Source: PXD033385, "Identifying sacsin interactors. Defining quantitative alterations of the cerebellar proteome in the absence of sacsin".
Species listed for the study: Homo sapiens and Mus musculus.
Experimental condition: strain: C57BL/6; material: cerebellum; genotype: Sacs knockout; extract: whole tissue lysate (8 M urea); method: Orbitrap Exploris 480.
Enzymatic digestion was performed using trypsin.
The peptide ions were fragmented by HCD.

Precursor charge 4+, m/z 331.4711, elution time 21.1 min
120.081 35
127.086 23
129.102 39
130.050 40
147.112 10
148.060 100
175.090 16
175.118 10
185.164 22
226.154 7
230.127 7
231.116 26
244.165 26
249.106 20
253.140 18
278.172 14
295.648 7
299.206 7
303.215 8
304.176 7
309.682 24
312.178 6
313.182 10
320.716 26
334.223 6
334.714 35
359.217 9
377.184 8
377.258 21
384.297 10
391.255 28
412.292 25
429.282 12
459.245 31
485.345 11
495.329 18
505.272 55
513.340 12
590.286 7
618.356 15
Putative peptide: RRELILLGKPK
Confidence: high
Formula: C60H111N19O14 | Calculated monoisotopic mass: 1321.8558 Da | Mass error: -0.4 ppm | Bonds covered: 6 of 10 | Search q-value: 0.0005 | Source protein: Transcription factor A, mitochondrial (Tfam, P40630) | Position in protein: 145-155 | Species: Mus musculus
Matched peaks: y1-H2O at 129.102, b5²⁺ at 334.714, b6²⁺ at 391.255, y2 at 244.165, b4²⁺ at 278.172, y4 at 429.282, y1 at 147.112, y2-H2O at 226.154